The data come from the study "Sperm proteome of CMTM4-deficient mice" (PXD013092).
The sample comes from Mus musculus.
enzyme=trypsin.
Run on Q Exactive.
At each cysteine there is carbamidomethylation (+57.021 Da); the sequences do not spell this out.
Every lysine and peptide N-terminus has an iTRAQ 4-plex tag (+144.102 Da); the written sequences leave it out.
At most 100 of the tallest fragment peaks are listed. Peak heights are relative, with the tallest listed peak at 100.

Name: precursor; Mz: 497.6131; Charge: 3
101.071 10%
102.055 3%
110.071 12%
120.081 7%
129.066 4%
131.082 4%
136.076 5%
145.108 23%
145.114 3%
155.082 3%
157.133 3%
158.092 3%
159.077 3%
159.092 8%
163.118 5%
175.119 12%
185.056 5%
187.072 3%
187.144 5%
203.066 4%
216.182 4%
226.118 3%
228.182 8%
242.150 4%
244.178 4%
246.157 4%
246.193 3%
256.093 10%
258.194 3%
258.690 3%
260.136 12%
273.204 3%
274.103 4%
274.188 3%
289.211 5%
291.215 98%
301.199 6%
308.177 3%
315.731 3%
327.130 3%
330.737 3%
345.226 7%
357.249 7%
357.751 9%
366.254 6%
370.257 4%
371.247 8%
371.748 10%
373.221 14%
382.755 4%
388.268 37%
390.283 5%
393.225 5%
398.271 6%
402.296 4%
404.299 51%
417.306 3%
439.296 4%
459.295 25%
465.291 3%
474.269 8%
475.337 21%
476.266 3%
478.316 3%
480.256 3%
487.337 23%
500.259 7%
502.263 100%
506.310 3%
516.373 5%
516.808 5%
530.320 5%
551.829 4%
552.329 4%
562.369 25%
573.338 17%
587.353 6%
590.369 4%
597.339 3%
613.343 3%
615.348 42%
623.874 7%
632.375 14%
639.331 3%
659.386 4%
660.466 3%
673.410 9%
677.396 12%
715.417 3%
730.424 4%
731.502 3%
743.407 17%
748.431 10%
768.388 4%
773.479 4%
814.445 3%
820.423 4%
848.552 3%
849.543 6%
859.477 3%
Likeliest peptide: DLELQADSAIK (almost certain)
PTMs: only the fixed ones
Elemental formula: C59[13C]6H111N15[15N]2O22
Calculated monoisotopic mass: 1489.8232 Da
Share of listed intensity explained: 55%
Bonds covered: 10 of 10
Neutral mass: 1489.817 Da
Order not shown by the fragments: none
Peak annotations: imm Q = 101.071, imm E = 102.055, internal SA-CO = 131.082, whole tag = 145.108, internal SA = 159.077, internal DS-H2O = 185.056, internal AD = 187.072, internal DS = 203.066, internal LQ = 242.150, internal ADS-H2O = 256.093, b_1 = 260.136, y_1-H2O = 273.204, internal ADS = 274.103, y_1-NH3 = 274.188, y_1 = 291.215, a_2 = 345.226, b_2 = 373.221, y_2 = 404.299, a_3 = 474.269, y_3 = 475.337, b_3 = 502.263, y_4 = 562.369, a_4 = 587.353, b_4-H2O = 597.339, b_4 = 615.348, y_5-H2O = 659.386, y_5 = 677.396, a_5 = 715.417, y_6-H2O = 730.424, b_5 = 743.407, y_6 = 748.431, b_6 = 814.445